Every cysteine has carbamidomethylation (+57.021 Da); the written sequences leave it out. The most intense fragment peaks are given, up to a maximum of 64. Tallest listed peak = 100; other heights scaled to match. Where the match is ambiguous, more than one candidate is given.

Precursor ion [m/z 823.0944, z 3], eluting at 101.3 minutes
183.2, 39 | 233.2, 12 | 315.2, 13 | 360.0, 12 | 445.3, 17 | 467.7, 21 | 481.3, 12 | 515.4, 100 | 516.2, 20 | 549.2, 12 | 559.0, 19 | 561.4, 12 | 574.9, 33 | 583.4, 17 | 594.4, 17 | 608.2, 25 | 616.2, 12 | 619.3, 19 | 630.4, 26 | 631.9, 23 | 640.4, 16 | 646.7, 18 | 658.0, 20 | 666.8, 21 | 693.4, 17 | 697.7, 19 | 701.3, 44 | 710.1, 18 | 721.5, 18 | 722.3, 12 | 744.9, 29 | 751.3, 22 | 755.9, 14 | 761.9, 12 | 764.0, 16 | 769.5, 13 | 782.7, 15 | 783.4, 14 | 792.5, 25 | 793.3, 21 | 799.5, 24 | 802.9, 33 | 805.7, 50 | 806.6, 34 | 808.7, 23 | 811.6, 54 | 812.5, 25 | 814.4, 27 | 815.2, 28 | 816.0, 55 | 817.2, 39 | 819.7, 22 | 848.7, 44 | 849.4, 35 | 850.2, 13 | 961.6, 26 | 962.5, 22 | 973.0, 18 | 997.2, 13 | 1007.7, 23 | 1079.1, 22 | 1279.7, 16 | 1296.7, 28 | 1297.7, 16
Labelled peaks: 515.4 y4; 630.4 y5 +D; 701.3 y6 +A; 848.7 y7 +F; 961.6 y8 +L; 481.3 y8^2; 721.5 b8; 792.5 b9 +A; 1296.7 b14; 697.7 b15^2 +P; 1297.7 b14+i
Putative IDs:
1. VPGLALGIATADCGPILFADPENR | good, 90%
Mods: only the fixed ones; Elemental formula: C109H175N29O34S; Calculated monoisotopic mass: 2466.2577 Da; Error: +1.5 ppm; Bonds covered: 9 of 23; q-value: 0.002; Order taken from the database: V1-I8, T10-G14, P21-R24

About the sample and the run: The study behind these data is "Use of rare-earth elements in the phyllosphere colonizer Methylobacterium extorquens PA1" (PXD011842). The analysed material came from Methylorubrum extorquens PA1. Sample conditions: strain: PA1; material: bacterial cells; setting: in planta (Arabidopsis thaliana phyllosphere). Cleaved with trypsin. MS instrument: Orbitrap Fusion | fragmentation: HCD. Fragment m/z values are accurate only to about 0.5.